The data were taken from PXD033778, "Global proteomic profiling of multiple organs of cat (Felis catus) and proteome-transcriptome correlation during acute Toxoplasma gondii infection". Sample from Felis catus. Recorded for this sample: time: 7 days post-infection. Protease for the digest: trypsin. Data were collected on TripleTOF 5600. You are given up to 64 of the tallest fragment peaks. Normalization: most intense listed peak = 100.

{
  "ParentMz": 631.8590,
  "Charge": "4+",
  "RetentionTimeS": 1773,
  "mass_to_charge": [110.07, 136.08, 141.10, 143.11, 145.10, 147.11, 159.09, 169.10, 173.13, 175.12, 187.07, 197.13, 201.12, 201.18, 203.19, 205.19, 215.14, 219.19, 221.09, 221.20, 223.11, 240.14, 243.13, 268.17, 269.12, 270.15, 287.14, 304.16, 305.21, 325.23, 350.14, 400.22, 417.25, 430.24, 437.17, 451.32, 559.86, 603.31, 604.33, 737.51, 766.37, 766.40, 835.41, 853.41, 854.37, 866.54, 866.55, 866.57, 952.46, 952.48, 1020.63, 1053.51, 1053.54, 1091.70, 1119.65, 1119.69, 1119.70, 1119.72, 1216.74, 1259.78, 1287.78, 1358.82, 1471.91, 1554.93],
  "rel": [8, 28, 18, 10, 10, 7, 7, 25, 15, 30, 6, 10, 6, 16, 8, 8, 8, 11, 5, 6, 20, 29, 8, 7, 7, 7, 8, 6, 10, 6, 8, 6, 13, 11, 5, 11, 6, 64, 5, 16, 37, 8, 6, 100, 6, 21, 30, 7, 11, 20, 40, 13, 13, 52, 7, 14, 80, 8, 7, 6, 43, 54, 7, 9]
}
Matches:
#1 (itraq8)-K(itraq8)EPGVPAAITVSYGELER, 0.99
Modifications: an iTRAQ 8-plex tag on the N-terminus and an iTRAQ 8-plex tag on K1
Formula: C99[13C]14H186N28[15N]2O34
Calculated mass: 2523.4158 Da
Mass error: -3.5 ppm
Explained intensity: 74%
Backbone bonds with an ion: 15 of 17
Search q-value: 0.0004
Protein match: Myosin heavy chain 14 (MYH14, A0ABI8A7B1)
Position in protein: 227-244
Order taken from the database: P3-G4, G14-E15
Annotation: 136.08 -> imm. Y | 169.10 -> int. PA | 173.13 -> int. TV-CO | 175.12 -> y1+ | 187.07 -> int. GE | 197.13 -> int. VP | 201.12 -> int. TV | 215.14 -> int. IT | 221.09 -> int. YG | 240.14 -> int. PAA | 243.13 -> int. EL | 268.17 -> int. VPA | 287.14 -> y2-NH3+ | 304.16 -> y2+ | 305.21 -> whole tag | 350.14 -> int. YGE | 400.22 -> y3-NH3+ | 417.25 -> y3+ | 437.17 -> int. SYGE | 603.31 -> y5+ | 737.51 -> b1+ | 766.37 -> y6+ | 835.41 -> y7-H2O+ | 853.41 -> y7+ | 866.55 -> b2+ | 952.48 -> y8+ | 1020.63 -> b4+ | 1053.51 -> y9+ | 1091.70 -> a5+ | 1119.70 -> b5+ | 1216.74 -> b6+ | 1287.78 -> b7+ | 1358.82 -> b8+ | 1471.91 -> b9+ | 1554.93 -> b10-H2O+